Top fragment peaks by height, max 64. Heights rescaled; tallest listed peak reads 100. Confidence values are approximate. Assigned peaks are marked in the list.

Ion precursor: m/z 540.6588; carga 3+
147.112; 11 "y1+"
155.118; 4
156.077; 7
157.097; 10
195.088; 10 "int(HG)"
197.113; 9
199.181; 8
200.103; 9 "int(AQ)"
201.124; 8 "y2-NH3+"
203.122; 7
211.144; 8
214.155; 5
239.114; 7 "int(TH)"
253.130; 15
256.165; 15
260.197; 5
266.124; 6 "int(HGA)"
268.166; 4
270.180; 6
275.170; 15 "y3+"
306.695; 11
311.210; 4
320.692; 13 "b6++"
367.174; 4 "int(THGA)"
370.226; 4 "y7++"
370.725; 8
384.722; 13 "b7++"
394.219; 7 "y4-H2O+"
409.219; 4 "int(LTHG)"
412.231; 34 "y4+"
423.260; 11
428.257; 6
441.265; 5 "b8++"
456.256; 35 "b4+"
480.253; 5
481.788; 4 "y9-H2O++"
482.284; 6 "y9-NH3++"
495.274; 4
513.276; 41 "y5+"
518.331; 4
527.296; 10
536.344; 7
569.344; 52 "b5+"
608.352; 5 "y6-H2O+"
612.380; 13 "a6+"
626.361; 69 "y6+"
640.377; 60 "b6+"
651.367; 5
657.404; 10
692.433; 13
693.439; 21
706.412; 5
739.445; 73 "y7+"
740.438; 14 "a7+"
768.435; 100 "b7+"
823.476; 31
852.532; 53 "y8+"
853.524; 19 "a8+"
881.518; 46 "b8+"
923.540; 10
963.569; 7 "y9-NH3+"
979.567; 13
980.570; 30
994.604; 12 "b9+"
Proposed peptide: GRLEIAQLLLTHGAK (prob. 0.99)
PTMs: none
Molecular formula: C72H126N22O20
Calculated monoisotopic mass: 1618.9519 Da
Intensity explained: 71%
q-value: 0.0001
Protein's organism: Arabidopsis thaliana
Order not fixed by the main ion series: G1-E4, G13-A14
Likely interfering peptide: VGVMGVIYLK [z=2] - b2+ 157.10, b3+ 256.17, y2+ 260.20, y3+ 423.26, y4+ 536.34, y6+ 692.43, y7+ 823.48, y9+ 979.57

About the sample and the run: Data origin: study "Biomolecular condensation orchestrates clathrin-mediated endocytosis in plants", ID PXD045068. Taxonomy: Arabidopsis thaliana. enzyme=trypsin. Data were collected on Q Exactive.